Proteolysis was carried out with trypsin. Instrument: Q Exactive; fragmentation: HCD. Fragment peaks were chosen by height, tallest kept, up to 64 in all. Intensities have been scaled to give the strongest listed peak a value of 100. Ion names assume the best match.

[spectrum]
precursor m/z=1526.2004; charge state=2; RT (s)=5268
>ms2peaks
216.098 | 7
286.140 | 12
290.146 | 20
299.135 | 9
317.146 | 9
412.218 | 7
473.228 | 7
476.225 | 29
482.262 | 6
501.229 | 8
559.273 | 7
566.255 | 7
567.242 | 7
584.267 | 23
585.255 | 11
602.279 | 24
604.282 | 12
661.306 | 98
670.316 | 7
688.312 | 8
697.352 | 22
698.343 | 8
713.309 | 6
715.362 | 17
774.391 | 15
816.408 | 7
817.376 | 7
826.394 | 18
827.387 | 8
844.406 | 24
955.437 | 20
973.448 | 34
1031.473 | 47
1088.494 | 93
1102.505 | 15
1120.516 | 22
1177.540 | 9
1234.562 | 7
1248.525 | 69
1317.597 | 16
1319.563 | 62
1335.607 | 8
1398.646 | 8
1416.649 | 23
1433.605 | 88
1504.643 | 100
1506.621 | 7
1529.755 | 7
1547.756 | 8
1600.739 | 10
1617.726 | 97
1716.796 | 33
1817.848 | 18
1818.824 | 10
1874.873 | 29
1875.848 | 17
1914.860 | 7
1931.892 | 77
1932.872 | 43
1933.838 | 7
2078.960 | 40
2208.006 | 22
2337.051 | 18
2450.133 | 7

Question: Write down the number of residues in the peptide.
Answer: 28 amino acid residues.

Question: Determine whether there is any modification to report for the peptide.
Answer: Yes, carbamidomethylation on C19 and carbamidomethylation on C22.

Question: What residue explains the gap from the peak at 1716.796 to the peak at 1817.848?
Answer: The two peaks differ by 101.052; this matches threonine (T), residue mass 101.048.

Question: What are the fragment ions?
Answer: 290.146 (y2 +DR) | 476.225 (y3 +W) | 604.282 (y4 +Q) | 661.306 (y5 +G) | 774.391 (y6 +I) | 1031.473 (y8 +PC(cam)) | 1088.494 (y9 +G) | 1248.525 (y10 +C(cam)) | 1319.563 (y11 +A) | 1433.605 (y12 +N) | 1504.643 (y13 +A) | 1617.726 (y14 +L) | 1716.796 (y15 +V) | 1817.848 (y16 +T) | 1874.873 (y17 +G) | 1931.892 (y18 +G) | 2078.960 (y19 +F) | 2208.006 (y20 +E) | 2337.051 (y21 +E) | 2450.133 (y22 +L) | 286.140 (b3 +DGI) | 501.229 (b5 +SQ) | 602.279 (b6 +T) | 715.362 (b7 +L) | 844.406 (b8 +E) | 973.448 (b9 +E) | 1120.516 (b10 +F) | 1177.540 (b11 +G) | 1234.562 (b12 +G) | 1335.607 (b13 +T) | 1547.756 (b15 +VL) | 1914.860 (y18-NH3) | 584.267 (b6-H2O) | 585.255 (b6-NH3) | 697.352 (b7-H2O) | 698.343 (b7-NH3) | 826.394 (b8-H2O) | 955.437 (b9-H2O) | 1102.505 (b10-H2O) | 1317.597 (b13-H2O) | 1529.755 (b15-H2O) | 816.408 (a8) | 216.098 (int. SQ) | 299.135 (int. SQT-H2O) | 317.146 (int. SQT) | 473.228 (int. TLEE)

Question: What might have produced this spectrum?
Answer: {"DGISQTLEEFGGTVLANAC(cam)GPC(cam)IGQWDR": 0.99}

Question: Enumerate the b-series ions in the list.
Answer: b3, b5, b6, b7, b8, b9, b10, b11, b12, b13 and b15.

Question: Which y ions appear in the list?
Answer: y2, y3, y4, y5, y6, y8, y9, y10, y11, y12, y13, y14, y15, y16, y17, y18, y19, y20, y21 and y22.

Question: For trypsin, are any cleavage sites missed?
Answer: No site was missed.